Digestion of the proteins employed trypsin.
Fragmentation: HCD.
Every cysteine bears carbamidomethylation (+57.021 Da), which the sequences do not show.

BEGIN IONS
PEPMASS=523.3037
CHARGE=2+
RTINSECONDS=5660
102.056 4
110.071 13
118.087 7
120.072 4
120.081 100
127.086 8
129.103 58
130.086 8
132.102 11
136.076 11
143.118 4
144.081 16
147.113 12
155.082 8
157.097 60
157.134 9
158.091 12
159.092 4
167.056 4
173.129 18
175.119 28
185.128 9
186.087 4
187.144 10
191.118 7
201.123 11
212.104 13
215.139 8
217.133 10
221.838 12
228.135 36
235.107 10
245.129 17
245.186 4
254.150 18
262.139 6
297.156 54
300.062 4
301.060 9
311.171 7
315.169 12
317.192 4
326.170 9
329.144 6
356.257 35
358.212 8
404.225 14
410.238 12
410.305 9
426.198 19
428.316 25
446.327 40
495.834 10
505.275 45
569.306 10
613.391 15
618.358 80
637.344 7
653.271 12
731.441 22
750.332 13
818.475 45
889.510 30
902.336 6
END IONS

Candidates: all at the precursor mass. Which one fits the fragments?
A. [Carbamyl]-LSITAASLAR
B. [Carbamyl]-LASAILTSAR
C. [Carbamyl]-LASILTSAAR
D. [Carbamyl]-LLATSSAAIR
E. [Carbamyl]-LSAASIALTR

C, i.e. [Carbamyl]-LASILTSAAR.

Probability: 99%
What each peak is:
- 618.358: y6
- 157.097: b1
- 129.103: a1
- 297.156: b3-H2O
- 505.275: y5
- 818.475: y8
- 228.135: b2
- 889.510: y9
- 175.119: y1
- 731.441: y7
- 173.129: int(SI-CO)
- 404.225: y4
- 158.091: y1-NH3
- 410.238: b4-H2O
- 315.169: b3
- 201.123: int(SI)
- 187.144: int(LT-CO)
- 215.139: int(LT)
- 317.192: y3